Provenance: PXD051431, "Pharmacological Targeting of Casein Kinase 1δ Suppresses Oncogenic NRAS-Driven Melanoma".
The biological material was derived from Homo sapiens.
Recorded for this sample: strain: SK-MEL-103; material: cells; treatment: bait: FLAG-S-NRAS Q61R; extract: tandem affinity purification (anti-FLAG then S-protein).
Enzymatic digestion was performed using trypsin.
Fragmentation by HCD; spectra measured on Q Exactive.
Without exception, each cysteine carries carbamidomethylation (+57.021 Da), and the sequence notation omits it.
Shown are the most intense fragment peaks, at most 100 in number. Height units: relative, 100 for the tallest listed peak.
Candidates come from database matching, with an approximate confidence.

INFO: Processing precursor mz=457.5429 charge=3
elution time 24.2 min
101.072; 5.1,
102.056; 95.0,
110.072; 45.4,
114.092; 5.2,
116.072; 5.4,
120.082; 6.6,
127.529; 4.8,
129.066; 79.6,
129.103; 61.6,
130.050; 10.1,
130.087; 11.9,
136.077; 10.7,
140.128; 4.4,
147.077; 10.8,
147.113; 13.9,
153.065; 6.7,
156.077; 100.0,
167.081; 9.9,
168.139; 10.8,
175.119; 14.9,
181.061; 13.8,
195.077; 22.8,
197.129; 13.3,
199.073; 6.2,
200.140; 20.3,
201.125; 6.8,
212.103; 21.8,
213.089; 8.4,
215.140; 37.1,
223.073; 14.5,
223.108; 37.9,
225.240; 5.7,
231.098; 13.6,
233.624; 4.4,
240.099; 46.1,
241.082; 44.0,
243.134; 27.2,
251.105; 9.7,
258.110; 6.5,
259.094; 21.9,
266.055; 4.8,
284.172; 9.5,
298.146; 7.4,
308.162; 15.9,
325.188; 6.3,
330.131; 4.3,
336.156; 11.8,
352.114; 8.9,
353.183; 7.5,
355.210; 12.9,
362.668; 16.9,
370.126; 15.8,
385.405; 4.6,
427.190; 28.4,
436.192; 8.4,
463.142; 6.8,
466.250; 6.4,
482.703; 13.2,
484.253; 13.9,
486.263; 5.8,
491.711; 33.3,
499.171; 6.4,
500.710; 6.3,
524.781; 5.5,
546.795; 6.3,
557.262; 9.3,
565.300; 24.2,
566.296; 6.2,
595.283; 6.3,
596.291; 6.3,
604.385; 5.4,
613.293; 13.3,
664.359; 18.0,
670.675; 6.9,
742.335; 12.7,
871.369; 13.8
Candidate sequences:
1. EQLEEEEEAKH, 99%
PTMs: none; Formula: C56H87N15O25; Calculated monoisotopic mass: 1369.5998 Da; Precursor error: +5.2 ppm; Explained intensity: 52%; Cleavages seen: 9 of 10; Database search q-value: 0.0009; Cleavage: one end was not made by the enzyme; Residues whose order the peaks leave open: E1-Q2
Peak annotations: 156.08: y1, 284.17: y2, 355.21: y3, 484.25: y4, 613.29: y5, 742.34: y6, 871.37: y7, 436.19: y7^2+, 500.71: y8^2+, 557.26: y9^2+, 258.11: b2, 233.62: y4-H2O^2+, 595.28: y5-H2O, 298.15: y5-H2O^2+, 362.67: y6-H2O^2+, 427.19: y7-H2O^2+, 491.71: y8-H2O^2+, 240.10: b2-H2O, 241.08: b2-NH3, 353.18: b3-H2O, 102.06: a1, 200.14: int AK, 215.14: int LE-CO, 231.10: int EE-CO, 243.13: int LE, 259.09: int EE, 330.13: int EEA, 101.07: immonium Q, 110.07: immonium H